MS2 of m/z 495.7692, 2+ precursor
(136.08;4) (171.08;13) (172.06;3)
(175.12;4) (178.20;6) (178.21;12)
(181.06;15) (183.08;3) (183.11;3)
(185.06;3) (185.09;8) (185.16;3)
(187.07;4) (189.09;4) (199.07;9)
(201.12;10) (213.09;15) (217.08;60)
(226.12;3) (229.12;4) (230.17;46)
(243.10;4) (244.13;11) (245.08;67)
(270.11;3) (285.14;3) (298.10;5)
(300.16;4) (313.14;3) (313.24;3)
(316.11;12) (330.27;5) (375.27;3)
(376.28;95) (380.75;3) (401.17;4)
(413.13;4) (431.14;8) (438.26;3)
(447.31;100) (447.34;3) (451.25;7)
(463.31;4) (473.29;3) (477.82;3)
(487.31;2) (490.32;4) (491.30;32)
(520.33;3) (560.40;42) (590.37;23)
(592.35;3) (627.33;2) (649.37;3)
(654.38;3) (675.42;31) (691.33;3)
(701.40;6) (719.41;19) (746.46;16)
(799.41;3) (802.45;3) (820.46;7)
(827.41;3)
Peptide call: DEADLAK(tmt)
Certainty: 99%
Other candidates: none
Modifications: a TMT 6/10/11-plex tag on K7
Chemical formula: C39[13C]4H72N9[15N]O16
Mass error: +0.6 ppm
Explained intensity: 64%
Bonds covered: 5 of 6
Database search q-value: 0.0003
Source protein: ATP-dependent RNA helicase DHX29 (Dhx29, Q6PGC1)
Protein positions: 1118-1124
Organism: Mus musculus
Residues whose order the peaks leave open: D1-E2
Peak labels:
(136.08;4) [?] (171.08;13) [?] (172.06;3) [?]
(175.12;4) [?] (178.20;6) [?] (178.21;12) [?]
(181.06;15) [?] (183.08;3) [?] (183.11;3) [?]
(185.06;3) [?] (185.09;8) [?] (185.16;3) [?]
(187.07;4) [internal AD] (189.09;4) [?] (199.07;9) [?]
(201.12;10) [internal DL-CO] (213.09;15) [?] (217.08;60) [a2]
(226.12;3) [?] (229.12;4) [internal DL] (230.17;46) [whole tag]
(243.10;4) [?] (244.13;11) [?] (245.08;67) [b2]
(270.11;3) [?] (285.14;3) [?] (298.10;5) [b3-H2O]
(300.16;4) [internal ADL] (313.14;3) [?] (313.24;3) [?]
(316.11;12) [b3] (330.27;5) [?] (375.27;3) [?]
(376.28;95) [y1] (380.75;3) [?] (401.17;4) [?]
(413.13;4) [b4-H2O] (431.14;8) [b4] (438.26;3) [?]
(447.31;100) [y2] (447.34;3) [?] (451.25;7) [?]
(463.31;4) [?] (473.29;3) [?] (477.82;3) [?]
(487.31;2) [?] (490.32;4) [?] (491.30;32) [?]
(520.33;3) [?] (560.40;42) [y3] (590.37;23) [?]
(592.35;3) [?] (627.33;2) [?] (649.37;3) [?]
(654.38;3) [?] (675.42;31) [y4] (691.33;3) [?]
(701.40;6) [?] (719.41;19) [?] (746.46;16) [y5]
(799.41;3) [?] (802.45;3) [?] (820.46;7) [?]
(827.41;3) [?]

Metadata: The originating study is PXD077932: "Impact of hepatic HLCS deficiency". The sample was sourced from Mus musculus. Liver lysed in 8 M urea/TEAB, digested with LysC and trypsin, TMT 10-plex labelled, basic pH reverse-phase fractionation into 24 fractions, each run 2 h on Easy nLC 1200 with Orbitrap Fusion Lumos, HCD MS2. Recorded for this sample: run type: fraction series; material: liver; genotype: Hlcs floxed; time: 24 h fasted; tmt mix: eGFP-injected control and iCre-injected Hlcs liver knockout; fraction: 21. Digest: trypsin. These are HCD spectra acquired on Orbitrap Fusion Lumos.